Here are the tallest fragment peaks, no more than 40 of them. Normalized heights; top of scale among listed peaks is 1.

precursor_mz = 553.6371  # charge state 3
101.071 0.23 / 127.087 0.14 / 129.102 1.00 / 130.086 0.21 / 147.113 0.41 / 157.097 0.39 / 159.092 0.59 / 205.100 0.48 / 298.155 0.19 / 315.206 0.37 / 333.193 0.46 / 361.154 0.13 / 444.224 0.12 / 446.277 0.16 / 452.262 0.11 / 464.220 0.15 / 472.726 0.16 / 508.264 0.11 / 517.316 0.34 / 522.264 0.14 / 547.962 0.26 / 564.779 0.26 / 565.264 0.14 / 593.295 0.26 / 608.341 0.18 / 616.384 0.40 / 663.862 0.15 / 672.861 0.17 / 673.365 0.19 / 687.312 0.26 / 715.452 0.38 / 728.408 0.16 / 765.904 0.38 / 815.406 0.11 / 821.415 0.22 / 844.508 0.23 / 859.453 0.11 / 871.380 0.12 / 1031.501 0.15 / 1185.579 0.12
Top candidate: KWEAGDKEVVALWK
Conf.: confident, 99%
Molecular formula: C78H119N19O21; Intensity explained: 63%; Bonds covered: 11 of 13; Species: Cellulophaga lytica
Interpreted peaks: y1-H2O = 129.102, y1-NH3 = 130.086, y1 = 147.113, W immonium = 159.092, b2-NH3 = 298.155, y2 = 333.193, b3 = 444.224, y3 = 446.277, b8-NH3++ = 464.220, b8++ = 472.726, y4 = 517.316, b9++ = 522.264, parent-NH3+++ = 547.962, y11++ = 608.341, y5 = 616.384, b12++ = 663.862, y12++ = 672.861, y12++ isotope = 673.365, b6 = 687.312, y6 = 715.452, y13++ = 765.904, b7 = 815.406
Likely also present: TMQLGPGDMYLHPAK, 3+, precursor 553.61. Ions: y3 = 315.206, b3 = 361.154, y4 = 452.262, y6 = 728.408, y7 = 859.453, y9 = 1031.501, y11 = 1185.579

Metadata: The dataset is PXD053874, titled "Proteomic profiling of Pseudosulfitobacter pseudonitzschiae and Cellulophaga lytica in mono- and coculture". Species in the dataset: Cellulophaga lytica and Pseudosulfitobacter pseudonitzschiae. Conditions of this sample: material: cells from agar colonies; medium: RMAR agar (1.2% agar). Protein digestion was performed with trypsin. Note that the data were acquired on Orbitrap Exploris 480 with HCD fragmentation.